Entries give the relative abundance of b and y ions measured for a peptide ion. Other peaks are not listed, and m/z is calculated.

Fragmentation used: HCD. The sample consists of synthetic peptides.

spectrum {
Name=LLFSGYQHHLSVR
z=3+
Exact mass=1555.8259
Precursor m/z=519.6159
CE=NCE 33
|| Mass || Int. || label ||
|| 175.119 || 11 || y1 ||
|| 227.175 || 26 || b2 ||
|| 274.187 || 2 || y2 ||
|| 306.185 || 2 || y5²⁺ ||
|| 361.219 || 15 || y3 ||
|| 374.244 || 1 || b3 ||
|| 374.714 || 6 || y6²⁺ ||
|| 438.744 || 3 || y7²⁺ ||
|| 474.303 || 14 || y4 ||
|| 520.275 || 9 || y8²⁺ ||
|| 548.786 || 28 || y9²⁺ ||
|| 592.302 || 63 || y10²⁺ ||
|| 611.362 || 29 || y5 ||
|| 665.836 || 100 || y11²⁺ ||
|| 722.378 || 16 || y12²⁺ ||
|| 748.421 || 24 || y6 ||
|| 876.480 || 9 || y7 ||
|| 1039.543 || 1 || y8 ||
|| 1096.565 || 4 || y9 ||
|| 1183.597 || 3 || y10 ||
}

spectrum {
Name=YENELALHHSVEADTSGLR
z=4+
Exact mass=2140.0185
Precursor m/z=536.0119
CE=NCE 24
|| Mass || Int. || label ||
|| 173.116 || 1 || y3²⁺ ||
|| 175.119 || 3 || y1 ||
|| 216.632 || 6 || y4²⁺ ||
|| 267.156 || 9 || y5²⁺ ||
|| 288.203 || 3 || y2 ||
|| 293.113 || 15 || b2 ||
|| 324.669 || 2 || y6²⁺ ||
|| 345.224 || 31 || y3 ||
|| 360.188 || 1 || y7²⁺ ||
|| 398.856 || 1 || b10³⁺ ||
|| 407.156 || 2 || b3 ||
|| 424.709 || 1 || y8²⁺ ||
|| 431.879 || 2 || b11³⁺ ||
|| 432.257 || 45 || y4 ||
|| 474.893 || 15 || b12³⁺ ||
|| 498.572 || 8 || b13³⁺ ||
|| 533.304 || 25 || y5 ||
|| 535.950 || 100 || y15³⁺ ||
|| 536.914 || 26 || b14³⁺ ||
|| 554.265 || 1 || b9²⁺ ||
|| 570.597 || 8 || b15³⁺ ||
|| 586.289 || 2 || y11²⁺ ||
|| 597.781 || 7 || b10²⁺ ||
|| 616.978 || 11 || y17³⁺ ||
|| 647.315 || 6 || b11²⁺ ||
|| 648.331 || 16 || y6 ||
|| 649.283 || 1 || b5 ||
|| 654.818 || 1 || y12²⁺ ||
|| 659.992 || 4 || y18³⁺ ||
|| 711.360 || 2 || y13²⁺ ||
|| 711.836 || 19 || b12²⁺ ||
|| 719.368 || 8 || y7 ||
|| 720.320 || 1 || b6 ||
|| 746.879 || 2 || y14²⁺ ||
|| 747.355 || 9 || b13²⁺ ||
|| 803.421 || 2 || y15²⁺ ||
|| 804.868 || 33 || b14²⁺ ||
|| 833.404 || 1 || b7 ||
|| 848.411 || 4 || y8 ||
|| 855.392 || 6 || b15²⁺ ||
|| 1709.777 || 1 || b15 ||
}

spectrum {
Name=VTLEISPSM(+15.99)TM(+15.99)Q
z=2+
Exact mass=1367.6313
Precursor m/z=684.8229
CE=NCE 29
|| Mass || Int. || label ||
|| 147.076 || 39 || y1 ||
|| 201.123 || 29 || b2 ||
|| 294.112 || 26 || y2 ||
|| 314.207 || 11 || b3 ||
|| 395.159 || 24 || y3 ||
|| 443.250 || 75 || b4 ||
|| 542.195 || 9 || y4 ||
|| 556.334 || 19 || b5 ||
|| 629.227 || 7 || y5 ||
|| 643.366 || 9 || b6 ||
|| 726.280 || 100 || y6 ||
|| 813.312 || 82 || y7 ||
|| 827.451 || 1 || b8 ||
|| 926.396 || 11 || y8 ||
|| 974.486 || 2 || b9 ||
|| 1055.438 || 3 || y9 ||
|| 1075.534 || 3 || b10 ||
|| 1168.522 || 2 || y10 ||
|| 1222.569 || 2 || b11 ||
}

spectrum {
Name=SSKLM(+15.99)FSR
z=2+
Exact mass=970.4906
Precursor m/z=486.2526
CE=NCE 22
|| Mass || Int. || label ||
|| 175.071 || 8 || b2 ||
|| 175.119 || 8 || y1 ||
|| 262.151 || 4 || y2 ||
|| 303.166 || 16 || b3 ||
|| 399.221 || 100 || y6²⁺ ||
|| 409.219 || 19 || y3 ||
|| 416.250 || 24 || b4 ||
|| 442.737 || 35 || y7²⁺ ||
|| 556.255 || 45 || y4 ||
|| 563.286 || 7 || b5 ||
|| 669.339 || 80 || y5 ||
|| 797.434 || 20 || y6 ||
}

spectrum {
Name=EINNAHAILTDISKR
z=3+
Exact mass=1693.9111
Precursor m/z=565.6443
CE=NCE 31
|| Mass || Int. || label ||
|| 175.119 || 19 || y1 ||
|| 195.627 || 1 || y3²⁺ ||
|| 243.134 || 13 || b2 ||
|| 252.169 || 15 || y4²⁺ ||
|| 303.214 || 6 || y2 ||
|| 309.682 || 11 || y5²⁺ ||
|| 357.177 || 1 || b3 ||
|| 360.206 || 30 || y6²⁺ ||
|| 375.680 || 2 || b7²⁺ ||
|| 390.246 || 43 || y3 ||
|| 416.748 || 17 || y7²⁺ ||
|| 432.222 || 1 || b8²⁺ ||
|| 473.290 || 2 || y8²⁺ ||
|| 488.764 || 1 || b9²⁺ ||
|| 503.330 || 47 || y4 ||
|| 508.809 || 6 || y9²⁺ ||
|| 539.288 || 2 || b10²⁺ ||
|| 577.338 || 38 || y10²⁺ ||
|| 612.857 || 20 || y11²⁺ ||
|| 618.357 || 56 || y5 ||
|| 653.344 || 3 || b12²⁺ ||
|| 669.878 || 21 || y12²⁺ ||
|| 679.316 || 2 || b6 ||
|| 719.405 || 87 || y6 ||
|| 726.900 || 100 || y13²⁺ ||
|| 750.353 || 6 || b7 ||
|| 760.907 || 1 || b14²⁺ ||
|| 783.442 || 7 || y14²⁺ ||
|| 832.489 || 37 || y7 ||
|| 863.437 || 7 || b8 ||
|| 945.573 || 16 || y8 ||
|| 976.521 || 2 || b9 ||
|| 1016.610 || 16 || y9 ||
|| 1153.669 || 5 || y10 ||
|| 1192.596 || 2 || b11 ||
|| 1224.706 || 1 || y11 ||
}

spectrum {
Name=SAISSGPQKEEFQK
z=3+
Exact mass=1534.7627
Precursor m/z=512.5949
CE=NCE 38
|| Mass || Int. || label ||
|| 147.113 || 52 || y1 ||
|| 159.076 || 68 || b2 ||
|| 272.160 || 8 || b3 ||
|| 275.171 || 18 || y2 ||
|| 422.240 || 19 || y3 ||
|| 517.269 || 30 || y8²⁺ ||
|| 545.780 || 51 || y9²⁺ ||
|| 551.282 || 16 || y4 ||
|| 589.296 || 46 || y10²⁺ ||
|| 632.812 || 100 || y11²⁺ ||
|| 680.325 || 27 || y5 ||
|| 689.354 || 24 || y12²⁺ ||
|| 808.420 || 33 || y6 ||
|| 936.479 || 7 || y7 ||
|| 1033.531 || 17 || y8 ||
|| 1090.553 || 11 || y9 ||
|| 1177.585 || 11 || y10 ||
|| 1264.617 || 6 || y11 ||
}

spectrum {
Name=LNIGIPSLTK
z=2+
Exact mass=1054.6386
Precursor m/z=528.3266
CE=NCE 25
|| Mass || Int. || label ||
|| 147.113 || 3 || y1 ||
|| 228.134 || 100 || b2 ||
|| 248.160 || 2 || y2 ||
|| 341.218 || 16 || b3 ||
|| 361.245 || 1 || y3 ||
|| 398.240 || 11 || b4 ||
|| 414.763 || 6 || y8²⁺ ||
|| 448.277 || 1 || y4 ||
|| 471.785 || 3 || y9²⁺ ||
|| 511.324 || 9 || b5 ||
|| 545.329 || 74 || y5 ||
|| 658.413 || 10 || y6 ||
|| 715.435 || 87 || y7 ||
|| 828.519 || 55 || y8 ||
|| 942.562 || 9 || y9 ||
}

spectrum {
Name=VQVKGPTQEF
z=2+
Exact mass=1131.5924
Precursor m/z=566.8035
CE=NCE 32
|| Mass || Int. || label ||
|| 166.086 || 55 || y1 ||
|| 228.134 || 100 || b2 ||
|| 295.129 || 5 || y2 ||
|| 305.190 || 1 || b6²⁺ ||
|| 327.203 || 17 || b3 ||
|| 419.743 || 5 || b8²⁺ ||
|| 423.187 || 3 || y3 ||
|| 455.298 || 3 || b4 ||
|| 609.372 || 1 || b6 ||
|| 621.288 || 8 || y5 ||
|| 678.309 || 18 || y6 ||
|| 710.420 || 11 || b7 ||
|| 806.404 || 34 || y7 ||
|| 838.478 || 14 || b8 ||
|| 905.473 || 57 || y8 ||
|| 967.521 || 7 || b9 ||
|| 1033.531 || 4 || y9 ||
}

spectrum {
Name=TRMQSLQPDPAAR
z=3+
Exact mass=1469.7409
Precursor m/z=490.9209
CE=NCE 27
|| Mass || Int. || label ||
|| 175.119 || 4 || y1 ||
|| 207.627 || 5 || y4²⁺ ||
|| 246.156 || 1 || y2 ||
|| 258.156 || 2 || b2 ||
|| 259.131 || 1 || b4²⁺ ||
|| 302.647 || 9 || b5²⁺ ||
|| 313.666 || 25 || y6²⁺ ||
|| 317.193 || 1 || y3 ||
|| 359.189 || 5 || b6²⁺ ||
|| 414.246 || 83 || y4 ||
|| 423.219 || 4 || b7²⁺ ||
|| 517.255 || 10 || b4 ||
|| 529.273 || 5 || y5 ||
|| 604.287 || 39 || b5 ||
|| 626.326 || 100 || y6 ||
|| 717.371 || 41 || b6 ||
|| 754.384 || 10 || y7 ||
|| 845.430 || 28 || b7 ||
}

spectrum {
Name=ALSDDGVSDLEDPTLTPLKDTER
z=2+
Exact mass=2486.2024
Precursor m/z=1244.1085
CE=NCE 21
|| Mass || Int. || label ||
|| 175.119 || 7 || y1 ||
|| 405.209 || 10 || y3 ||
|| 658.304 || 7 || b7 ||
|| 858.468 || 17 || y7 ||
|| 860.363 || 16 || b9 ||
|| 915.460 || 3 || y16²⁺ ||
|| 959.516 || 12 || y8 ||
|| 973.447 || 4 || b10 ||
|| 993.505 || 50 || y18²⁺ ||
|| 1051.018 || 18 || y19²⁺ ||
|| 1102.490 || 6 || b11 ||
|| 1152.048 || 7 || y21²⁺ ||
|| 1217.517 || 75 || b12 ||
|| 1270.700 || 100 || y11 ||
|| 1385.727 || 6 || y12 ||
|| 1528.701 || 4 || b15 ||
|| 1629.749 || 5 || b16 ||
}

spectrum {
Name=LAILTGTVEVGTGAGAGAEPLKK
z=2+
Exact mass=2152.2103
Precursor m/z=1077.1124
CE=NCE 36
|| Mass || Int. || label ||
|| 147.113 || 8 || y1 ||
|| 185.128 || 56 || b2 ||
|| 275.208 || 22 || y2 ||
|| 298.213 || 78 || b3 ||
|| 411.297 || 10 || b4 ||
|| 485.345 || 100 || y4 ||
|| 614.387 || 9 || y5 ||
|| 742.446 || 26 || y7 ||
|| 813.483 || 13 || y8 ||
|| 870.504 || 26 || y9 ||
|| 941.541 || 8 || y10 ||
|| 998.563 || 22 || y11 ||
|| 1099.611 || 17 || y12 ||
|| 1156.632 || 72 || y13 ||
|| 1255.700 || 28 || y14 ||
|| 1384.743 || 39 || y15 ||
|| 1483.812 || 13 || y16 ||
|| 1584.859 || 9 || y17 ||
|| 1641.881 || 16 || y18 ||
|| 1742.928 || 14 || y19 ||
}

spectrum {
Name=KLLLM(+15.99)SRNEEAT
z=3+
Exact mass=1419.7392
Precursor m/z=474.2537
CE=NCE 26
|| Mass || Int. || label ||
|| 120.066 || 100 || y1 ||
|| 191.103 || 17 || y2 ||
|| 242.186 || 8 || b2 ||
|| 355.270 || 10 || b3 ||
|| 486.787 || 4 || b8²⁺ ||
|| 551.308 || 22 || b9²⁺ ||
|| 590.287 || 27 || y10²⁺ ||
|| 615.829 || 58 || b10²⁺ ||
|| 651.348 || 41 || b11²⁺ ||
}

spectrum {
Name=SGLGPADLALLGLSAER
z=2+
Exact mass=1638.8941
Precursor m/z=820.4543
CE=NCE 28
|| Mass || Int. || label ||
|| 145.061 || 1 || b2 ||
|| 175.119 || 5 || y1 ||
|| 258.145 || 6 || b3 ||
|| 304.162 || 4 || y2 ||
|| 315.166 || 13 || b4 ||
|| 375.199 || 10 || y3 ||
|| 412.219 || 1 || b5 ||
|| 462.231 || 29 || y4 ||
|| 483.256 || 8 || b6 ||
|| 575.315 || 13 || y5 ||
|| 598.283 || 11 || b7 ||
|| 632.336 || 100 || y6 ||
|| 663.375 || 43 || y13²⁺ ||
|| 691.886 || 36 || y14²⁺ ||
|| 711.367 || 11 || b8 ||
|| 745.420 || 59 || y7 ||
|| 748.428 || 12 || y15²⁺ ||
|| 776.938 || 2 || y16²⁺ ||
|| 782.404 || 12 || b9 ||
|| 858.504 || 52 || y8 ||
|| 895.488 || 13 || b10 ||
|| 929.541 || 66 || y9 ||
|| 1008.572 || 10 || b11 ||
|| 1042.625 || 28 || y10 ||
|| 1065.594 || 3 || b12 ||
|| 1157.652 || 26 || y11 ||
|| 1178.678 || 3 || b13 ||
|| 1228.690 || 7 || y12 ||
|| 1265.710 || 1 || b14 ||
|| 1325.742 || 25 || y13 ||
|| 1382.764 || 10 || y14 ||
}